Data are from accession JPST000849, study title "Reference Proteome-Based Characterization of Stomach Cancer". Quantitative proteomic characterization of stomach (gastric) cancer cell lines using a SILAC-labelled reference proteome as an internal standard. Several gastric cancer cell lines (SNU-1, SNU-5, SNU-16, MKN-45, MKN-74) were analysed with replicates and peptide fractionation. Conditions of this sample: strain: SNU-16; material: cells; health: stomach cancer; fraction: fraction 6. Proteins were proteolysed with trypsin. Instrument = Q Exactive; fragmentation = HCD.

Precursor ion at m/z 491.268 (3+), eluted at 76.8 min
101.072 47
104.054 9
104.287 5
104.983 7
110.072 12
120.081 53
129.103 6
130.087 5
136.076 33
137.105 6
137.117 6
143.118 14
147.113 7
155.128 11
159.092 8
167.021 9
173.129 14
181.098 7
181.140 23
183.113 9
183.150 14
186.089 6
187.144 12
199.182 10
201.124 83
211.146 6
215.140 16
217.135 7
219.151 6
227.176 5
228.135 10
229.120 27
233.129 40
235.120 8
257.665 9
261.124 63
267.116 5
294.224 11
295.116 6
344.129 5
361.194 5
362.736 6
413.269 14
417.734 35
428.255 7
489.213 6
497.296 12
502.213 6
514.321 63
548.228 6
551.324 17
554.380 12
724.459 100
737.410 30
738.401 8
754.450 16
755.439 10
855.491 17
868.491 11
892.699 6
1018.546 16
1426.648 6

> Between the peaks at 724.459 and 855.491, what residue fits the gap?
Gap of 131.032 observed, consistent with residue mass 131.040 for methionine (M).

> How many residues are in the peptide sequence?
Residues: 12.

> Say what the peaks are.
y(1) +R[+6.0201] = 181.140, y(4) +PHV = 514.321, y(4)(2+) = 257.665, y(6) +PI = 724.459, y(6)(2+) = 362.736, y(7) +M = 855.491, y(7)(2+) = 428.255, b(2) +DL = 229.120, y(4)-NH3 = 497.296, a(2) = 201.124, immonium Q = 101.072, immonium M = 104.054, immonium H = 110.072, immonium Y = 136.076

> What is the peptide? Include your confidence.
DLQPYMPIPHVR[+6.0201] [99%]

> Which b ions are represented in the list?
b2.

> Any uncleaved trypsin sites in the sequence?
None were missed.

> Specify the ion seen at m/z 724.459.
mz=724.459; ion=y(6); description=the last 6 residues (PIPHVR), charge 1+